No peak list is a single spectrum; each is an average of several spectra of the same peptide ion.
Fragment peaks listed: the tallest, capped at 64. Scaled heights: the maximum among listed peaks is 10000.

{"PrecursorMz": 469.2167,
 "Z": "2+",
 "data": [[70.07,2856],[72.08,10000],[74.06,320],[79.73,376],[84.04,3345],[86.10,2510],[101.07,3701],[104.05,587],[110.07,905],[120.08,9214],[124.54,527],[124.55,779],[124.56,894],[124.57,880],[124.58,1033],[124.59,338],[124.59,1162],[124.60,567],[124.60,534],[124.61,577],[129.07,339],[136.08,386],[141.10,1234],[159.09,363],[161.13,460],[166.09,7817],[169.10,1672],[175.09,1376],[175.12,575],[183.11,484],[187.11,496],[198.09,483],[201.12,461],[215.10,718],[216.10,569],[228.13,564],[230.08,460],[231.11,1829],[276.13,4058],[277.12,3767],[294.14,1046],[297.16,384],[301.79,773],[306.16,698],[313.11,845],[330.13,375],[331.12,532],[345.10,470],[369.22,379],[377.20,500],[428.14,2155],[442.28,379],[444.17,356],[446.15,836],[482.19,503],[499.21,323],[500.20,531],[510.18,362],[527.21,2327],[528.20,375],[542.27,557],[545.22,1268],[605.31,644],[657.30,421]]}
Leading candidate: VDDNTVQF (99%)
Modifications: none | Formula: C40H60N10O16 | Calculated monoisotopic mass: 936.4189 Da | Explained intensity: 64% | From protein: Dipeptide-binding protein (dppA, P23847) | Protein's organism: Escherichia coli
Fragment assignments: 72.08 is imm V, 120.08 is imm F, 166.09 is y1+, 276.13 is y2-H2O+, 277.12 is y2-NH3+, 101.07 is imm Q, 84.04 is imm Q-NH3, 527.21 is b5-H2O+, 545.22 is b5+, 294.14 is y2+, 313.11 is internal DNT-H2O, 446.15 is internal DDNT, 215.10 is b2+, 216.10 is internal NT, 228.13 is internal VQ, 331.12 is internal DNT, 187.11 is a2+, 183.11 is internal TV-H2O, 198.09 is internal NT-H2O, 345.10 is internal DDN, 201.12 is internal TV, 230.08 is internal DN, 528.20 is b5-NH3+, 330.13 is b3+, 444.17 is b4+, 74.06 is imm T

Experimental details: Material from Escherichia coli was analysed. The fragmentation method was HCD.